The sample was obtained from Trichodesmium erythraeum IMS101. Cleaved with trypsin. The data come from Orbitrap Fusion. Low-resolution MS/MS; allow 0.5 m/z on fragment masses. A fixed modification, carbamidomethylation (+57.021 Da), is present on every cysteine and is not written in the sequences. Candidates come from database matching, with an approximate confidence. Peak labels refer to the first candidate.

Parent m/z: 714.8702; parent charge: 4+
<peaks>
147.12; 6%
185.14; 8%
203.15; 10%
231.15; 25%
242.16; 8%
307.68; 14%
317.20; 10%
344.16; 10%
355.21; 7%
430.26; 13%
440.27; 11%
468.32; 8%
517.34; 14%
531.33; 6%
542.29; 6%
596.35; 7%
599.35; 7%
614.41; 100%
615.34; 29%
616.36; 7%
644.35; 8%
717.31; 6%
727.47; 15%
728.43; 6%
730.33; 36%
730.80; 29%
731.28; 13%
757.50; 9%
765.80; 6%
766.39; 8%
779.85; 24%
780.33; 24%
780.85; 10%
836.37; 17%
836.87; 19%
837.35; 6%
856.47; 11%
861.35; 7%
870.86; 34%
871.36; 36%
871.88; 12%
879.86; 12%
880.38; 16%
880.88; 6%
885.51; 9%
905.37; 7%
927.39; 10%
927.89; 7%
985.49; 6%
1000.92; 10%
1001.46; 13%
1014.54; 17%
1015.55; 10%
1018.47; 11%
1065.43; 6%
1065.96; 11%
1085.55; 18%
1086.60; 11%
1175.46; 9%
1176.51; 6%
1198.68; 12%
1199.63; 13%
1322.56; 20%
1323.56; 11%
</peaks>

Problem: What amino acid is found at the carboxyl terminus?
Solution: Lysine [K].

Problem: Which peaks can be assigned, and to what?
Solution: 147.12 = y1+, 317.20 = y3+, 430.26 = y4+, 517.34 = y5+, 614.41 = y6+, 307.68 = y6++, 727.47 = y7+, 856.47 = y8+, 985.49 = y9+, 203.15 = b3++, 542.29 = b4+, 599.35 = b5+, 861.35 = b7+, 1175.46 = b10+, 1322.56 = b11+, 730.33 = b12++, 780.33 = b13++, 836.87 = b14++, 880.38 = b15++, 1001.46 = b17++, 1065.96 = b18++, 596.35 = y6-H2O+, 870.86 = b15-H2O++, 1018.47 = a9+, 615.34 = y6+ isotope, 1176.51 = b10+ isotope, 1323.56 = b11+ isotope

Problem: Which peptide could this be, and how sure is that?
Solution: {"LQYHGFDNAEFHVLSIEELPSLGLK": "99%"}

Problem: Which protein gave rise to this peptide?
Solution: Methyltransferase type 11 (Tery_2390, Q112G6), residues 101 to 125.

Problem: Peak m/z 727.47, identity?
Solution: The identity of the m/z 727.47 peak is y7+: the last 7 residues (LPSLGLK), charge 1+.